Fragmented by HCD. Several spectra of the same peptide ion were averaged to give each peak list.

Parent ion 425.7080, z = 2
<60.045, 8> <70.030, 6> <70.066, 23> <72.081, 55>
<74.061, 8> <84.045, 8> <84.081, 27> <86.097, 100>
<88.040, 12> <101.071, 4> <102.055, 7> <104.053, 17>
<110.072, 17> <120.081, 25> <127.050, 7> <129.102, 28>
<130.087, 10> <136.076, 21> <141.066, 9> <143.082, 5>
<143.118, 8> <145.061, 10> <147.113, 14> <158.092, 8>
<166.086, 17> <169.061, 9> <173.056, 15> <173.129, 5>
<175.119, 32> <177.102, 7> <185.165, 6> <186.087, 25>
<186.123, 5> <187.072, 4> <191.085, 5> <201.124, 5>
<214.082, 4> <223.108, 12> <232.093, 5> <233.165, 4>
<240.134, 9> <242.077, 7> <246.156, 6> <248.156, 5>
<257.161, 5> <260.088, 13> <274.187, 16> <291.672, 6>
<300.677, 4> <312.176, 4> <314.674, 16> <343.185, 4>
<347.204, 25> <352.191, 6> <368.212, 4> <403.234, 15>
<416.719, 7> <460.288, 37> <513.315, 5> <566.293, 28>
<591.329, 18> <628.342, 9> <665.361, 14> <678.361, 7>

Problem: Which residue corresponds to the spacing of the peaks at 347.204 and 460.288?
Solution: The gap comes to 113.084. The residue that fits is leucine or isoleucine (L/I), residue mass 113.084.

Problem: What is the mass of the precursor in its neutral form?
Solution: A neutral mass of 849.401 Da follows from (m/z − 1.00728) × 2.

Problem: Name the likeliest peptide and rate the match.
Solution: DGSMLTAR
Confidence: confident

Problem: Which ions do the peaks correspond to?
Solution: 175.119: y1, 246.156: y2, 347.204: y3, 460.288: y4, 591.329: y5, 678.361: y6, 173.056: b2, 260.088: b3, 158.092: y1-NH3, 242.077: b3-H2O, 88.040: a1, 145.061: a2, 232.093: a3, 60.045: imm S, 74.061: imm T, 86.097: imm L/I, 104.053: imm M

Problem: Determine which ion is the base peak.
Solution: m/z 86.097 is assigned as imm L/I, that is, the immonium ion of leucine or isoleucine.

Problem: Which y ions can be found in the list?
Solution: y1, y2, y3, y4, y5 and y6.

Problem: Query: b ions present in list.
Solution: b2 and b3.